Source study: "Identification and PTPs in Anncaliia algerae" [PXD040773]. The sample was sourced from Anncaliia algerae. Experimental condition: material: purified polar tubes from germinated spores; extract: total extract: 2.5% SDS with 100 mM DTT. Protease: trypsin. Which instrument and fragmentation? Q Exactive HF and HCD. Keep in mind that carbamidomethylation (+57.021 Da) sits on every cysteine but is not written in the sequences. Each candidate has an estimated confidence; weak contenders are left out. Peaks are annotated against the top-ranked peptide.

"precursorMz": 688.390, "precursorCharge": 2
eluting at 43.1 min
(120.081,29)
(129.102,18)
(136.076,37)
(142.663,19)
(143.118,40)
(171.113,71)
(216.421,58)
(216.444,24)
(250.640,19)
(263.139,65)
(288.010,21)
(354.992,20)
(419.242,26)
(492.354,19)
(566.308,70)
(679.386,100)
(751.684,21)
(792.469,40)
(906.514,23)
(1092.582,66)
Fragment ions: [(263.14, "y2 +PF"), (419.24, "y3 +R"), (566.31, "y4 +F"), (679.39, "y5 +L"), (792.47, "y6 +I"), (906.51, "y7 +N"), (1092.58, "y9 +GE"), (171.11, "b2 +GL"), (143.12, "a2"), (120.08, "immonium F")]
Peptide call: GLLGENILFRPF
How sure: 99%
Other possibilities: none
Chemical formula: C66H102N16O16
Calculated monoisotopic mass: 1374.7660 Da
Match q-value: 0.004
Source protein: 40S ribosomal protein S27 (H312_03228, A0A059EXA9)
Precursor neutral mass: 1374.765 Da
Specificity: one end was not made by the enzyme
Order not fixed by the main ion series: G1-L2, G4-E5, P11-F12